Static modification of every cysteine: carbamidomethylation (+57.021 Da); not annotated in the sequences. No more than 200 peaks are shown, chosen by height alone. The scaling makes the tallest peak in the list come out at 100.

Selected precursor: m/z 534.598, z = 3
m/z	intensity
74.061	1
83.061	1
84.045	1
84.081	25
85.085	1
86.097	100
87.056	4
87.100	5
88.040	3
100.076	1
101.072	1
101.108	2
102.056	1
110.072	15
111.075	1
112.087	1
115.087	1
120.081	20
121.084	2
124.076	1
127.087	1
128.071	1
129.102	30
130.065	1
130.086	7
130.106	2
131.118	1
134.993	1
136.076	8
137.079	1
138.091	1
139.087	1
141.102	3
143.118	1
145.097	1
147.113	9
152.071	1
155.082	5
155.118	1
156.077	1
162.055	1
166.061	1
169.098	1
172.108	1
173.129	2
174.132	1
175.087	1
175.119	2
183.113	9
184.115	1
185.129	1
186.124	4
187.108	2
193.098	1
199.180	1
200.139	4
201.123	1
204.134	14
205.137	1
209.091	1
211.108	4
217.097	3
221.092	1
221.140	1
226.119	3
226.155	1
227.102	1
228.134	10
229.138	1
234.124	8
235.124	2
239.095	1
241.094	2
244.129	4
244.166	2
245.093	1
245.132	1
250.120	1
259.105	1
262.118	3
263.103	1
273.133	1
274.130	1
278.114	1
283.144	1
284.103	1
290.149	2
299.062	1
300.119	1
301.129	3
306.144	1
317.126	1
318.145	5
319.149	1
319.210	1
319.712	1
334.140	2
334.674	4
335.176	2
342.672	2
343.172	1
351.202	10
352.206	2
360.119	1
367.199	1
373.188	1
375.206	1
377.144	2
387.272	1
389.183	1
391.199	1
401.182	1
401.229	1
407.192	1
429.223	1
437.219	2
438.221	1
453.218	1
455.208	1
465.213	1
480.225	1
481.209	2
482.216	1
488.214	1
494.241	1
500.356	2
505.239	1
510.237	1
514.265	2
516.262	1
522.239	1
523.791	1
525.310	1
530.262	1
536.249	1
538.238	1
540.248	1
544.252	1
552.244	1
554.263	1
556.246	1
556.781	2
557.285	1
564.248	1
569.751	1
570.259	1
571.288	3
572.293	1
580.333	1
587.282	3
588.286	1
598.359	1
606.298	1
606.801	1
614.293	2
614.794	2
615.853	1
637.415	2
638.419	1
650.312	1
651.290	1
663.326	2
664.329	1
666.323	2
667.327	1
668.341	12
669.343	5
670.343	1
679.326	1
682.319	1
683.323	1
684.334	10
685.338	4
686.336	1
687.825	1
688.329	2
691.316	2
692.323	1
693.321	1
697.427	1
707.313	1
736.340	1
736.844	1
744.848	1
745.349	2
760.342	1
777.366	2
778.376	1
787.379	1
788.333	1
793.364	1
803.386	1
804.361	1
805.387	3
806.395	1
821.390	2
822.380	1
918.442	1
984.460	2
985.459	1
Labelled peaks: 74.061 -> y1^2, 84.081 -> K-NH3 immonium, 85.085 -> K-NH3 immonium+i, 86.097 -> L/I immonium, 87.056 -> N immonium, 87.100 -> L/I immonium+i, 88.040 -> D immonium, 101.108 -> K immonium, 110.072 -> H immonium, 111.075 -> H immonium+i, 120.081 -> F immonium, 121.084 -> F immonium+i, 129.102 -> y1-H2O, 130.086 -> y1-NH3, 130.106 -> y1-H2O+i, 136.076 -> Y immonium, 137.079 -> Y immonium+i, 147.113 -> y1, 186.124 -> y2-H2O, 187.108 -> y2-NH3, 193.098 -> int. GY-CO, 200.139 -> a2, 204.134 -> y2, 205.137 -> y2+i, 211.108 -> b2-NH3, 221.092 -> int. GY, 228.134 -> b2, 229.138 -> b2+i, 234.124 -> int. NF-CO, 244.129 -> int. DK, 245.132 -> int. DK+i, 262.118 -> int. NF, 263.103 -> int. FD, 273.133 -> int. YH-CO, 301.129 -> int. YH, 334.140 -> int. P[Oxidation]GY, 342.672 -> y6^2, 343.172 -> y6^2+i, 351.202 -> y3, 352.206 -> y3+i, 375.206 -> b3, 377.144 -> int. NFD, 391.199 -> b6^2, 407.192 -> int. DKY, 429.223 -> int. KYH, 481.209 -> int. P[Oxidation]GYF, 482.216 -> int. P[Oxidation]GYF+i, 505.239 -> int. NFDK, 514.265 -> y4, 536.249 -> b9-NH3^2, 544.252 -> int. DKYH, 554.263 -> y5-NH3, 556.781 -> y9^2, 557.285 -> y9^2+i, 571.288 -> y5, 572.293 -> y5+i, 614.293 -> y10^2, 614.794 -> y10^2+i, 684.334 -> y6, 685.338 -> y6+i, 686.336 -> y6+2i, 687.825 -> y11^2, 688.329 -> y11^2+i, 691.316 -> b11-NH3^2, 736.340 -> y12-NH3^2, 736.844 -> y12-NH3^2+i, 744.848 -> y12^2, 745.349 -> y12^2+i, 804.361 -> y7-NH3, 821.390 -> y7, 918.442 -> b7, 984.460 -> y8, 985.459 -> y8+i
Sequence: INFDKYHP[Oxidation]GYFGK
Certainty: leaning, 75%
Could also be: something unlisted, doubtful, 25%
Measured neutral mass: 1600.772 Da

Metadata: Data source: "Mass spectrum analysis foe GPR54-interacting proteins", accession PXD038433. Species sampled: Mus musculus. The study asks how the GPCR Gpr54, activated by kisspeptin-10 (Kp-10), controls Src kinase activity in osteoclasts. Gpr54 was immunoprecipitated from RAW264.7 macrophage lysates with or without 20 minutes of Kp-10 treatment, and co-precipitated proteins, especially phosphatases, were identified by label-free mass spectrometry. Sample conditions: strain: RAW264.7; material: macrophage cell line whole-cell lysate; time: 20 minutes; extract: anti-Gpr54 immunoprecipitation, on-bead tryptic digest. The digest was prepared with trypsin. The fragmentation method was HCD, and the measurements were made on Q Exactive.